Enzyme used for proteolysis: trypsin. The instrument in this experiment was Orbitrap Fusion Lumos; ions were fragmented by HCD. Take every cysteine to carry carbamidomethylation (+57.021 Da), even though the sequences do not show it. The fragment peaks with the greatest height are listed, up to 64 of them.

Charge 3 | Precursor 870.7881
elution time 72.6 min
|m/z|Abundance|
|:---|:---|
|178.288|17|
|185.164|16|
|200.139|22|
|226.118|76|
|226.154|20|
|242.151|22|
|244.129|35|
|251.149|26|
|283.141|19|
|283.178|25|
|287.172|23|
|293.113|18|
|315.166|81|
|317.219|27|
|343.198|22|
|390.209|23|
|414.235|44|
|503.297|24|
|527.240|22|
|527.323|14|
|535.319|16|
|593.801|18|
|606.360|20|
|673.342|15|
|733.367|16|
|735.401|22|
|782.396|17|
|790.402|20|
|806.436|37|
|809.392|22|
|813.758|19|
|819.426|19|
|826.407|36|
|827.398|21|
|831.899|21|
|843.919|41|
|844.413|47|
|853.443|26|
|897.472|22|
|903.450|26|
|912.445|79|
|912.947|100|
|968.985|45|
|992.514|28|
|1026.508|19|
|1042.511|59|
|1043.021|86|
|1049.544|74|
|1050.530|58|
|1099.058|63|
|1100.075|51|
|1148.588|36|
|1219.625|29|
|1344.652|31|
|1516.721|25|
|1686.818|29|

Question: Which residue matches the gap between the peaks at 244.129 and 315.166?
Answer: The observed gap, 71.037, agrees with the residue mass of alanine (A), 71.037.

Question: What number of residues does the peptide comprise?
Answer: 26 residues in total.

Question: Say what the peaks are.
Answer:
| m/z | ion |
|---|---|
| 317.219 | y3+ +GIK |
| 535.319 | y5+ +FA |
| 606.360 | y6+ +A |
| 735.401 | y7+ +E |
| 806.436 | y8+ +A |
| 992.514 | y9+ +W |
| 1049.544 | y10+ +G |
| 593.801 | y11++ +H |
| 1344.652 | y13+ +TG |
| 1516.721 | y15+ +GD |
| 1686.818 | y17+ +GL |
| 843.919 | y17++ |
| 912.445 | y18++ +H |
| 968.985 | y19++ +L |
| 1042.511 | y20++ +F |
| 1099.058 | y21++ +I |
| 1148.588 | y22++ +V |
| 1219.625 | y24++ +AA |
| 244.129 | b3+ +ATA |
| 315.166 | b4+ +A |
| 414.235 | b5+ +V |
| 527.323 | b6+ +I |
| 903.450 | y18-H2O++ |
| 226.118 | b3-H2O+ |
| 287.172 | a4+ |
| 242.151 | internal AAV |
| 251.149 | internal LH |
| 343.198 | internal TAAV |
| 844.413 | y17++ isotope |
| 912.947 | y18++ isotope |
| 1043.021 | y20++ isotope |

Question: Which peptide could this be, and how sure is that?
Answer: ATAAVIFLHGLGDTGHGWAEAFAGIK (secure)

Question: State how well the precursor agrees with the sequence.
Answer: m/z calculated: 870.7870. Resulting error: +1.3 ppm.